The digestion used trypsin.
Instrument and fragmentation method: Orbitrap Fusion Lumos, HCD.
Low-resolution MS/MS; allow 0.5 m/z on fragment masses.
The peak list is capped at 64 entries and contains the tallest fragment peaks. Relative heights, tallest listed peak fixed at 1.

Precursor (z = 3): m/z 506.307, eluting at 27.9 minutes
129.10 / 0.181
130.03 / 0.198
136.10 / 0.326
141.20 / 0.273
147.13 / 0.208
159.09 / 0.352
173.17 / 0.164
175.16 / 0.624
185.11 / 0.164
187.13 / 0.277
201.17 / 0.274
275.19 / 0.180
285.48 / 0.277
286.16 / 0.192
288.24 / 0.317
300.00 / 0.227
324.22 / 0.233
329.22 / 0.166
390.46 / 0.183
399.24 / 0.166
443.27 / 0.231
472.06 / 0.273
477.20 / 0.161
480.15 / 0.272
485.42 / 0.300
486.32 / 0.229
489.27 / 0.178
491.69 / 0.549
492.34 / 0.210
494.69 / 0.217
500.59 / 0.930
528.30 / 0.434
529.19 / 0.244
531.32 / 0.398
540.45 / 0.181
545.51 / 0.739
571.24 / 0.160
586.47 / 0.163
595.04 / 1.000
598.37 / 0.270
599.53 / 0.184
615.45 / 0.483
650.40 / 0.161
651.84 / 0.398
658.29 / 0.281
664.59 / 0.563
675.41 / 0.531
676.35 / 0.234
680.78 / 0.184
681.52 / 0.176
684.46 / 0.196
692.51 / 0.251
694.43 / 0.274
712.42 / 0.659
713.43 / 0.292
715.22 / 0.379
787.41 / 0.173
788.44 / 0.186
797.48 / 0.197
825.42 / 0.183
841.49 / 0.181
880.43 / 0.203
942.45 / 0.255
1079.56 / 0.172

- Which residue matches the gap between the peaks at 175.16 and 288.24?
  The residue matching the gap of 113.08 is leucine or isoleucine (L/I), residue mass 113.08.

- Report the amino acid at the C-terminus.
  Arginine (R).

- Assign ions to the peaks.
  173.17 -> b2; 175.16 -> y1; 288.24 -> y2; 300.00 -> b6²⁺; 329.22 -> b3; 485.42 -> b5; 500.59 -> precursor-H2O³⁺; 528.30 -> b10-H2O²⁺ or y4-NH3; 545.51 -> y9²⁺ or y4; 595.04 -> y10²⁺; 598.37 -> b6; 615.45 -> b11²⁺; 675.41 -> y5-NH3; 676.35 -> y5-NH3 iso1; 692.51 -> y5; 694.43 -> b7-H2O; 712.42 -> b7; 713.43 -> b7 iso1

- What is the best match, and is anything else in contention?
  ATRVGINIFTRLR
Estimated confidence: 99%
Close rivals: none close

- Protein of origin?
  Avidin (AVD, P02701, Gallus gallus), residues 136 to 148.

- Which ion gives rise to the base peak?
  The peak at m/z 595.04 is assigned to y10²⁺, which represents the last 10 residues (VGINIFTRLR), charge 2+.